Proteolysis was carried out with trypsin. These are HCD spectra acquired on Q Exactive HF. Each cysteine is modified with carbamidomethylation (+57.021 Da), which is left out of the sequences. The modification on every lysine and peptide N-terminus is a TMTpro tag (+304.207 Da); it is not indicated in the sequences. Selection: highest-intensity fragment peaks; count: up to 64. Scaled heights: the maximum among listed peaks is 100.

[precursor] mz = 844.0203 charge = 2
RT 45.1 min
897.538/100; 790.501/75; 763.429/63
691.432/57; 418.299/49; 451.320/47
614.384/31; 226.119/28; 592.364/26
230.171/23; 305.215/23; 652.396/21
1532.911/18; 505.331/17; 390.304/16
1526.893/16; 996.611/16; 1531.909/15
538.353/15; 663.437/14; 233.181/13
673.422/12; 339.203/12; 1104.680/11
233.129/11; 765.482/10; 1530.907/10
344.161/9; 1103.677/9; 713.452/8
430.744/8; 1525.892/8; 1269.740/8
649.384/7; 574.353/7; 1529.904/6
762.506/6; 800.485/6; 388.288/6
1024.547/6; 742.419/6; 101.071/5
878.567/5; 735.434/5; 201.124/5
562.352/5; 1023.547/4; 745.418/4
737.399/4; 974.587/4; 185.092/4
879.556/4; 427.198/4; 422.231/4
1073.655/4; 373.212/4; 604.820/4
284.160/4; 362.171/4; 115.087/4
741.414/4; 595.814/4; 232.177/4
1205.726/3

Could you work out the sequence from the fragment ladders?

The neutral mass calculated from the precursor m/z 844.0203 and charge 2+ is 1686.026 Da.

Series: y; read from: C-terminus; start: water plus a proton (19.018):
y1 451.320: +432.302 = K(+304.21)
y2 614.384: +163.064 = Y
y3 713.452: +99.068 = V
y4 800.485: +87.033 = S
y5 897.538: +97.053 = P
y6 996.611: +99.073 = V
y 1269.740: +273.129 = a gap (could be C(+57.02) + L/I, or S + W, in either order)
Step from the final y ion to the whole peptide (MH+): 417.29 = L/I with the terminal +304.21

For the b series, read from the N-terminus and start from a proton (1.007):
b1 418.299: +417.292 = L/I with the terminal +304.21
b2 505.331: +87.032 = S
b3 592.364: +87.033 = S
b4 691.432: +99.068 = V
b5 790.501: +99.069 = V
b7 974.587: +184.086 = a gap (could be P + S, in either order)
b8 1073.655: +99.068 = V
The last b ion falls 595.37 short of MH+ minus water, which corresponds to a gap (could be K(+304.21) + Y, in either order)

Peptide matched to the spectrum: LSSVVPSVYK, computed mass 1686.021 Da. The steps do not tell L from I, so the letters chosen there are not shown by the ladders.

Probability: 99%
Ions assigned:
185.09,internal PS
284.16,internal VPS
305.22,tag ion
373.21,internal SSVV
390.30,a1
418.30,b1
451.32,y1
505.33,b2
574.35,b3-H2O
592.36,b3
614.38,y2
663.44,a4
673.42,b4-H2O
691.43,b4
713.45,y3
762.51,a5
790.50,b5
800.49,y4
897.54,y5
974.59,b7
996.61,y6
1073.66,b8
1269.74,y9